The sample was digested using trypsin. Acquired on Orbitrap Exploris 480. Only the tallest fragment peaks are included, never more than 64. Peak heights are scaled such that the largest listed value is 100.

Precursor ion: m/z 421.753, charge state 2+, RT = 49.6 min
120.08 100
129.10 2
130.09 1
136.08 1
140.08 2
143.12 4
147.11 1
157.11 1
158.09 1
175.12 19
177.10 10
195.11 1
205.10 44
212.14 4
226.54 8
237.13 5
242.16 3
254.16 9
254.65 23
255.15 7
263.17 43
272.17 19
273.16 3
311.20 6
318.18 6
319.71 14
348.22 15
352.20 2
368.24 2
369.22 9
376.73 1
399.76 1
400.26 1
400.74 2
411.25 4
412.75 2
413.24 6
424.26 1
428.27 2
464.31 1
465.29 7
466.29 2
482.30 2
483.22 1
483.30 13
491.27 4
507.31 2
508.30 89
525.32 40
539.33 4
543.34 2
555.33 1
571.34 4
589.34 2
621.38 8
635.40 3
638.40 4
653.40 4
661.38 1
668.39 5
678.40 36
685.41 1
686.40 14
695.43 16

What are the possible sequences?
FGLPRPR
How sure: 0.99

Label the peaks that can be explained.
y1 +R = 175.12, y2 +P = 272.17, y3 +R = 428.27, y4 +P = 525.32, y4++ = 263.17, y5 +L = 638.40, y5++ = 319.71, y6 +G = 695.43, y6++ = 348.22, b2 +FG = 205.10, b3 +L = 318.18, b5 +PR = 571.34, b6 +P = 668.39, y1-H2O = 157.11, y1-NH3 = 158.09, y2-H2O = 254.16, y3-NH3 = 411.25, y4-H2O = 507.31, y4-NH3 = 508.30, y4-NH3++ = 254.65, y5-NH3 = 621.38, y5-NH3++ = 311.20, y6-NH3 = 678.40, a2 = 177.10, a5 = 543.34, p-H2O++ = 412.75, p-NH3++ = 413.24, int GLPR = 424.26, Imm-F = 120.08

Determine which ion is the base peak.
The peak at m/z 120.08 is assigned to Imm-F, which represents the immonium ion of phenylalanine.